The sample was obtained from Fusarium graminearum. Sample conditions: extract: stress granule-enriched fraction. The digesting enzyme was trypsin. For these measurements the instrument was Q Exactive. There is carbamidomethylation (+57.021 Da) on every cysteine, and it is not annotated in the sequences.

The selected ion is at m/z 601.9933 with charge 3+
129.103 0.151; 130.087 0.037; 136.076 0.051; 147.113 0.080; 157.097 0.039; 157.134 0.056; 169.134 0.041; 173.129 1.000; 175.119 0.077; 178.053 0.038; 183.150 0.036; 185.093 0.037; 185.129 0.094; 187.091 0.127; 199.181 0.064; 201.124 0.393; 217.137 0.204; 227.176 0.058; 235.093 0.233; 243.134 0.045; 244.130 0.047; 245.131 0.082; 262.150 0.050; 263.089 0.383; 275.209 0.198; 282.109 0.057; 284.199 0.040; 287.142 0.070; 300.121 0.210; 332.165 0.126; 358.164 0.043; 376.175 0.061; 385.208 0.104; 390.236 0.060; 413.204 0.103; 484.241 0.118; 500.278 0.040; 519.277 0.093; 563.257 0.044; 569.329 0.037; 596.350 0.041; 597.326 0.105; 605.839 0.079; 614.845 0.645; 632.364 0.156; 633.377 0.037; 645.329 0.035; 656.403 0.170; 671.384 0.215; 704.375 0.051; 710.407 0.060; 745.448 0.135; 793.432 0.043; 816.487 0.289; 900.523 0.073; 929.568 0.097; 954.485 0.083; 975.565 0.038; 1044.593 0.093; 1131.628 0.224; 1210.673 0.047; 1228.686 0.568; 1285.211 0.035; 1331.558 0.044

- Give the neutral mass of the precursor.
  The calculation (m/z − 1.00728) × 3 returns 1802.958 Da.

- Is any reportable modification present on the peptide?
  Modifications to report: none.

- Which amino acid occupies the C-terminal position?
  Lysine, K.

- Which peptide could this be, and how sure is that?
  SLMMLPSDIALIEDKK [0.99]

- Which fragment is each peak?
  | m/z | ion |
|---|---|
| 147.113 | y1 |
| 275.209 | y2 |
| 390.236 | y3 |
| 519.277 | y4 |
| 632.364 | y5 |
| 745.448 | y6 |
| 816.487 | y7 |
| 929.568 | y8 |
| 1044.593 | y9 |
| 1131.628 | y10 |
| 1228.686 | y11 |
| 614.845 | y11^2 |
| 671.384 | y12^2 |
| 201.124 | b2 |
| 332.165 | b3 |
| 129.103 | y1-H2O |
| 130.087 | y1-NH3 |
| 1210.673 | y11-H2O |
| 605.839 | y11-H2O^2 |
| 173.129 | a2 |
| 157.097 | internal-PS-CO |
| 157.134 | internal-IA-CO |
| 185.093 | internal-PS |
| 185.129 | internal-IA |
| 199.181 | internal-LI-CO |
| 217.137 | internal-LM-CO |
| 227.176 | internal-LI |
| 235.093 | internal-MM-CO |
| 243.134 | internal-IE |
| 244.130 | internal-DK |
| 245.131 | internal-LM |
| 263.089 | internal-MM |
| 282.109 | internal-PSD-H2O |
| 300.121 | internal-PSD |
| 358.164 | internal-IED |
| 376.175 | internal-LMM |
| 413.204 | internal-LPSD |
| 484.241 | internal-PSDIA |
| 597.326 | internal-PSDIAL |

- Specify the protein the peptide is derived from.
  Cytochrome c peroxidase, mitochondrial (CCP1, Q4ING3, Gibberella zeae), residues 293 to 308.

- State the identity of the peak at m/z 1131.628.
  m/z 1131.628 is identified as y10, representing the last 10 residues (SDIALIEDKK), charge 1+.

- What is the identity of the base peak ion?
  m/z 173.129, ion a2, the first 2 residues (SL), charge 1+, minus CO.